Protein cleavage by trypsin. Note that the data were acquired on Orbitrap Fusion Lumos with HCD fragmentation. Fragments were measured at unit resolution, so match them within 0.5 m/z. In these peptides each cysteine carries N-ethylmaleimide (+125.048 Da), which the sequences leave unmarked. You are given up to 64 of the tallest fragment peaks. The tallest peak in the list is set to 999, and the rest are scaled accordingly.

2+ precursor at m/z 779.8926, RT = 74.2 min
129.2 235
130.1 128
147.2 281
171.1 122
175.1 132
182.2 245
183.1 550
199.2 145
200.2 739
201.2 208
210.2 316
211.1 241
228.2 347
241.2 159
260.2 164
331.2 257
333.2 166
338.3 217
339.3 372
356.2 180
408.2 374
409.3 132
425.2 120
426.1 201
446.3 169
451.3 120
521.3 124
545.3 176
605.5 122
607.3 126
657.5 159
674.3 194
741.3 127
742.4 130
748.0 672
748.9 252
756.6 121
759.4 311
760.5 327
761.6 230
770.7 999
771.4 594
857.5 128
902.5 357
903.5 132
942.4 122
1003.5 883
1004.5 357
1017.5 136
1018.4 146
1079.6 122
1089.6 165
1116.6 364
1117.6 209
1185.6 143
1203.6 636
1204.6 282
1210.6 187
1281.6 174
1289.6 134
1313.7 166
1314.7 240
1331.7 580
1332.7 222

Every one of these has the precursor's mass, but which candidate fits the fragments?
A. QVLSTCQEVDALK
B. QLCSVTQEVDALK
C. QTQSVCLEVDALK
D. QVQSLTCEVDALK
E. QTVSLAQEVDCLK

Answer: D

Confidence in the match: 99%
Explained peaks:
147.2	y1
260.2	y2
331.2	y3
446.3	y4
545.3	y5
674.3	y6
902.5	y7
1003.5	y8
1116.6	y9
1203.6	y10
1331.7	y11
228.2	b2
356.2	b3
129.2	y1-H2O
1314.7	y11-NH3
210.2	b2-H2O
338.3	b3-H2O
339.3	b3-NH3
425.2	b4-H2O
426.1	b4-NH3
1210.6	b10-H2O
1281.6	b11-H2O
200.2	a2
857.5	a7
770.7	p-H2O++
903.5	y7 M+1
1004.5	y8 M+1
1117.6	y9 M+1
1204.6	y10 M+1
1332.7	y11 M+1